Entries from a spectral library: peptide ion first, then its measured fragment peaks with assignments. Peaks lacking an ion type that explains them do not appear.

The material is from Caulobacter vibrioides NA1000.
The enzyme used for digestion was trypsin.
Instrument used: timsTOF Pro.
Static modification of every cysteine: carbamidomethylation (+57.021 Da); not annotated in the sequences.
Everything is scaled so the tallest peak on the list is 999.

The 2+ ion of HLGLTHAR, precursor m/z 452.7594
223.156(61) a_2
251.152(45) b_2
290.158(66) b_3-H2O
366.186(65) y_3-NH3
383.216(34) y_3
484.261(29) y_4
504.298(20) b_5-H2O
597.340(48) y_5
637.349(73) y_6-NH3
654.367(999) y_6
730.409(50) b_7
749.438(24) y_7-H2O
750.421(135) y_7-NH3
767.452(286) y_7
Confidence: almost certain, 99%